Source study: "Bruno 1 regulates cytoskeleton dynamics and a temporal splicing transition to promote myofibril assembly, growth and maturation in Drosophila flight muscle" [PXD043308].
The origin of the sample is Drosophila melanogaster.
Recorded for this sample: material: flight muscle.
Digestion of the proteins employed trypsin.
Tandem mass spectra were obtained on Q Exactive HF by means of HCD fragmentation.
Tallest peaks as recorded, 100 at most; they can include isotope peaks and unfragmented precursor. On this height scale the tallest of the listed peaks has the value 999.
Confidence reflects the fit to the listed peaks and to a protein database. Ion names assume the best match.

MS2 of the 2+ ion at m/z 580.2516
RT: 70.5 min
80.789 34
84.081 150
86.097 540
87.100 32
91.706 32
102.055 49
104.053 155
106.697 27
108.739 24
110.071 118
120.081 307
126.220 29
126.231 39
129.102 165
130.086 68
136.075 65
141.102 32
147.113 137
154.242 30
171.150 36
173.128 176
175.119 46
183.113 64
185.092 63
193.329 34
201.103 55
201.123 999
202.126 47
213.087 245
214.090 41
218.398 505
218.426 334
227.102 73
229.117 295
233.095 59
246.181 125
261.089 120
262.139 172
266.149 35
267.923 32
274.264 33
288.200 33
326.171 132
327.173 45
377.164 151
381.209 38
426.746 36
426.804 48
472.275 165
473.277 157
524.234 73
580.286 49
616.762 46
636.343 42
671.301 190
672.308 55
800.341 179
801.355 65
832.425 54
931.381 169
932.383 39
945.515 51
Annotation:
y1 +K	147.113
y2 +D	262.139
y3 +D	377.164
y4 +F	524.234
y5 +F	671.301
y6 +E	800.341
y7 +M	931.381
b2 +DL	229.117
y1-H2O	129.102
y1-NH3	130.086
a2	201.123
internal ME-CO	233.095
internal ME	261.089
imm K-NH3	84.081
imm L/I	86.097
imm E	102.055
imm M	104.053
imm F	120.081
imm L/I M+1	87.100
a2 M+1	202.126
y5 M+1	672.308
y7 M+1	932.383
What it could be: {"DLMEFFDDK": "confident"}
Mods: none
Elemental formula: C52H74N10O18S
Theoretical neutral mass: 1158.4903 Da
Intensity explained: 56%
Measured neutral mass: 1158.489 Da
Order not fixed by the main ion series: D1-L2